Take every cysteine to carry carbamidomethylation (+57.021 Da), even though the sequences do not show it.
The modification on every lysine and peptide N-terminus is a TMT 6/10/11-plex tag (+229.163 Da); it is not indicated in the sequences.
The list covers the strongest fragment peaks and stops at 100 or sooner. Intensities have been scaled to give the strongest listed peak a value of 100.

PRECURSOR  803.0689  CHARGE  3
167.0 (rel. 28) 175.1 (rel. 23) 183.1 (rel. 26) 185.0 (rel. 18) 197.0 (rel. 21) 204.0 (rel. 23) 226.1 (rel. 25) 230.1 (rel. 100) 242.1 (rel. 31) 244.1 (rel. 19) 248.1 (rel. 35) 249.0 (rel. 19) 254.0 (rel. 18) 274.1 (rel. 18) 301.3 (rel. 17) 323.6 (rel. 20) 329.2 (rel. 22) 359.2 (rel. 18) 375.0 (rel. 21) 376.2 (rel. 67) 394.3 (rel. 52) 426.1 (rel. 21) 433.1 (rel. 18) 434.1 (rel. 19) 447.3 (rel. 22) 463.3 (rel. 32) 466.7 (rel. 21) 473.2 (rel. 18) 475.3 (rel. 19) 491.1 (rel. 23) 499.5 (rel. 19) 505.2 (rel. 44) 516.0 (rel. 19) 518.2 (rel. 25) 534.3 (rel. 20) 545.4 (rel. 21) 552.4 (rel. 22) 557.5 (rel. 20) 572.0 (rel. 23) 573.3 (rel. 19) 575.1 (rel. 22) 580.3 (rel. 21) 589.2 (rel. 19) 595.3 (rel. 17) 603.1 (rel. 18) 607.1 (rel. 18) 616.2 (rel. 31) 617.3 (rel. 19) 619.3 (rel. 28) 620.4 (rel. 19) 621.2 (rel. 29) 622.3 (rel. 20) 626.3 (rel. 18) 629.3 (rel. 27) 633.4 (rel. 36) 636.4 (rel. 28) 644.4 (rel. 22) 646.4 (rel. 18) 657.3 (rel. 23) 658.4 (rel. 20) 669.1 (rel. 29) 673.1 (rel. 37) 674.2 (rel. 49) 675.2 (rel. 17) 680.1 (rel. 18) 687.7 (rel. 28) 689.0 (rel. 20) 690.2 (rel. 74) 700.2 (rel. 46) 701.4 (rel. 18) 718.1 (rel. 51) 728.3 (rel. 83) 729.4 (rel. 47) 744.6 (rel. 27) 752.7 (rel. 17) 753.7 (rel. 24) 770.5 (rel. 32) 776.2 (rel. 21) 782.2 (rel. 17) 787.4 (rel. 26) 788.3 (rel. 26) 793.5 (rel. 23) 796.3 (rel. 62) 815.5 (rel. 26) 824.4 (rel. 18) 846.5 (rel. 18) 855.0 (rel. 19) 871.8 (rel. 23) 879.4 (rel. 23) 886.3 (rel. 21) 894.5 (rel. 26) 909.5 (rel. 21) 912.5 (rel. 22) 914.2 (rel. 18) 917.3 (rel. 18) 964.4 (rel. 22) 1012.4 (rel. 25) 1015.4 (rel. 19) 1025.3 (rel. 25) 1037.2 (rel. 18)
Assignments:
376.2	y1
796.3	y4
674.2	b4-H3PO4
505.2	y2
673.1	b3
633.4	y3
770.5	p-H3PO4^3
616.2	y3-NH3
629.3	b8^2
909.5	y5
580.3	b8-H3PO4^2
886.3	b5
1015.4	b6
917.3	b6-H3PO4
675.2	b4-H3PO4 M+1
Possible identities:
#1 EFS(ph)VNENQLQLYQEK, very high
PTMs: phosphorylation on S3
Monoisotopic mass: 2406.1874 Da
Mass error: -1.1 ppm
Share of listed intensity explained: 19%
Cleavages seen: 9 of 14
Protein: 1-phosphatidylinositol 4,5-bisphosphate phosphodiesterase gamma-2 (PLCG2, P16885)
Protein positions: 1234-1248
Order taken from the database: E1-S3, V4-N5, N7-Q8, L9-Q10

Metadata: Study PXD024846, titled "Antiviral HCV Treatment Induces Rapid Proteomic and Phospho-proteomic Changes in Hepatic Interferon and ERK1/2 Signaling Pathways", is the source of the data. Sample from Homo sapiens. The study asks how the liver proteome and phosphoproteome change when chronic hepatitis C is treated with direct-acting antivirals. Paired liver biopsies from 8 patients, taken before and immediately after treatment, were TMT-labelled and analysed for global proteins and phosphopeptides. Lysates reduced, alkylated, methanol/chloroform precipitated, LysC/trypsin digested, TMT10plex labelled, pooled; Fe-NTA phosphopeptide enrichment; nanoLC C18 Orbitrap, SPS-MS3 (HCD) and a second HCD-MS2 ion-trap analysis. Sample conditions: material: liver biopsy; clinical group: chronic hepatitis C virus infection; treatment: before and after direct-acting antiviral therapy mixed in TMT plex. Run on Orbitrap Fusion. The fragment scans are low resolution (about ±0.5 m/z).